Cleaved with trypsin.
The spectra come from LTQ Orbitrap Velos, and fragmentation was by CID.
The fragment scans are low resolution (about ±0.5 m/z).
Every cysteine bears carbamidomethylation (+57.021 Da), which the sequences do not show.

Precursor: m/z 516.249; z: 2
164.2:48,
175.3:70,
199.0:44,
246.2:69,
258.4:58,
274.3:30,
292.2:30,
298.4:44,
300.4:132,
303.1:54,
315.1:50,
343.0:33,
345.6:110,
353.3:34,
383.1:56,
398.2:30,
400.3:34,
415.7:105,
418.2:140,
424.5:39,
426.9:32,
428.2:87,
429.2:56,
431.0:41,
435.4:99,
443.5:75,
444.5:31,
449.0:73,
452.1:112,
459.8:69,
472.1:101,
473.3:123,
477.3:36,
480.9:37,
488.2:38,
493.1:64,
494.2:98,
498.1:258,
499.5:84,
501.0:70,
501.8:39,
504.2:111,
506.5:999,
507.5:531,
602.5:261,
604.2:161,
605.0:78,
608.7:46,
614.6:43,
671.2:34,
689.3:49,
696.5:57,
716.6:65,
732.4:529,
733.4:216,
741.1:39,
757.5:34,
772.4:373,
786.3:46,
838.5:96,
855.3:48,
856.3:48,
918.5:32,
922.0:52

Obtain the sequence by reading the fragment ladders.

The precursor, m/z 516.249 with charge state 2+, has neutral mass 1030.483 Da.

y-ion series, C-terminus onward, starting at 19.018 (water plus a proton):
y1 175.3: +156.3 = R
y2 246.2: +70.9 = A
y4 418.2: +172.0 = a gap (could be A + T, or D + G, in either order)
y ion 604.2: +186.0 = a gap (could be W, or A + D, or E + G, or S + V, in either order)
y ion 732.4: +128.2 = K/Q
y ion 918.5: +186.1 = W
The whole peptide (MH+) lies 113.0 above the last y ion, matching L/I

From the N-terminus, the b series, with one proton (1.007) as its origin:
b2 300.4: +299.4 = a gap (could be L/I + W, in either order)
b3 428.2: +127.8 = K/Q
b ion 671.2: +243.0 = a gap (could be D + K/Q, or E + N, or G + W, or R + S, in either order)
b ion 786.3: +115.1 = D
Final b -> MH+ less water: 227.2 = a gap (could be A + R, or K/Q + V, or L/I + N, in either order)

The complement of y 418.2 lies 56.9 from b 671.2: G

These steps get as far as LW(K/Q)<gap 186.0>GDAR, leaving the gaps open. I and L are not distinguished.

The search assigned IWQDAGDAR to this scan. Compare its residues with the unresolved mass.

DA accounts for the 186.0 gap (calc. 186.064).
Peptide mass: 1030.483 Da (calculated).

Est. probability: 0.99
Peaks accounted for:
y7+ 732.4
y7+ 13C 733.4
y6+ 604.2
y4+ 418.2
b2+ 300.4
y5-NH3+ 472.1
b3+ 428.2
y6+ 13C 605.0
y1+ 175.3
y2+ 246.2
b7+ 786.3
b6+ 671.2
y8+ 918.5